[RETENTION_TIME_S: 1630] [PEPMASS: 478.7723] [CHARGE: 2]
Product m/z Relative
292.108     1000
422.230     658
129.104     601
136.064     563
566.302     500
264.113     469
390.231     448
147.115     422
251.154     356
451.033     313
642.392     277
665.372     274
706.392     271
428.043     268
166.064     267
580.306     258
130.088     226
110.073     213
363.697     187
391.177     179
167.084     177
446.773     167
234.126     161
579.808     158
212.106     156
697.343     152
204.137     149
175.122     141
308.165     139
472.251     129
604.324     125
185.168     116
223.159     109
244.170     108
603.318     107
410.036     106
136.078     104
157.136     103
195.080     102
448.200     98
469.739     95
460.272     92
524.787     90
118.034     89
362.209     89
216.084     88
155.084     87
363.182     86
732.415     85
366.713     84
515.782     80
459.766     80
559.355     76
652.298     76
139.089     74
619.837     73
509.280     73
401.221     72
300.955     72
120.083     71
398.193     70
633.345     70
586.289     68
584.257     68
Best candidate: IHM[+15.9949]VEAIK (almost certain, 99%)
Modifications: oxidation on M3
Elemental formula: C42H73N11O12S
Theoretical neutral mass: 955.5161 Da
Precursor mass error: +14.6 ppm
Bonds covered: 5 of 7
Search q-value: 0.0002
Organism: Brochothrix thermosphacta
Residues the ladder does not order: V4-A6
What each peak is: immonium H 110.07; y1-H2O 129.10; y1-NH3 130.09; y1 147.12; a2 223.16; b2 251.15; y7-CH4SO^2 390.23; b3 398.19; y7^2 422.23; prec-CH4SO^2 446.77; y5 559.36; b6-CH4SO 633.35; y6-CH4SO 642.39; b6 697.34; y6 706.39

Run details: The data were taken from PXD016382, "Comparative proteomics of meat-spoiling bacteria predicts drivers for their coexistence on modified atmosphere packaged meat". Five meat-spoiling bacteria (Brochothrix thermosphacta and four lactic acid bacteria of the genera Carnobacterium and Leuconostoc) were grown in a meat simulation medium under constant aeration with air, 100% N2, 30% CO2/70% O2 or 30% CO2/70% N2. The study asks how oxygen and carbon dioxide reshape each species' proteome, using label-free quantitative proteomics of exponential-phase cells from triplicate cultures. Sample conditions: material: bacterial cells; medium: meat simulation medium; time: exponential growth phase. Digestion was done with trypsin. MS/MS on Q Exactive HF-X, fragmentation by HCD.